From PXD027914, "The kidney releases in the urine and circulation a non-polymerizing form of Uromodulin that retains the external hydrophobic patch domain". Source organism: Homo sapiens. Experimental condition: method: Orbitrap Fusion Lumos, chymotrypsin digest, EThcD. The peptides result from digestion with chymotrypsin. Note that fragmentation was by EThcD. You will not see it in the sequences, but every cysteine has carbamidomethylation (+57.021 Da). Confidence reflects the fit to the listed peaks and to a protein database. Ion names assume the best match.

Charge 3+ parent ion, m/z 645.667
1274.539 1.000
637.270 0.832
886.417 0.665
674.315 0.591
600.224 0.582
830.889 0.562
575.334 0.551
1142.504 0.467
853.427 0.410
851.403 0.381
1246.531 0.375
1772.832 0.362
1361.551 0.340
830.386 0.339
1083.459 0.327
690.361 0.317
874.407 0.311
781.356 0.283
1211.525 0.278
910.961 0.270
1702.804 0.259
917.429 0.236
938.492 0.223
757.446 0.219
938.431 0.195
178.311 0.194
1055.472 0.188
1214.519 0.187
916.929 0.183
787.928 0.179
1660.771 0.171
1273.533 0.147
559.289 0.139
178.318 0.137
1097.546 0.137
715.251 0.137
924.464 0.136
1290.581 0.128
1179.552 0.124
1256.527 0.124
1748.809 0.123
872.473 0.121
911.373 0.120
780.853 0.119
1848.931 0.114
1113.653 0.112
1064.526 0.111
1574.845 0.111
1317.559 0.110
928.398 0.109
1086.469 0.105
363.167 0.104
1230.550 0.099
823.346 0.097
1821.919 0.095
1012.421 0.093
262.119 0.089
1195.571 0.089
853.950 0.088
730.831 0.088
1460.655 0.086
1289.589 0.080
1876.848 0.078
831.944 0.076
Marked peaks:
  1195.571 y10
  823.346 z7
  1064.526 z9 +KL
  1179.552 z10 +D
  924.464 z16(2+)
  757.446 c7
  872.473 c8 +D
  1113.653 c10 +KL
  1574.845 c14
  787.928 c14(2+)
  910.961 c16(2+) +MD
  1848.931 z16+H
Best candidate: ALVDVLEDKLKGEM(+15.99)MDL (45%); alternatively ALVDVIEDKLKGEM(+15.99)MDL (45%)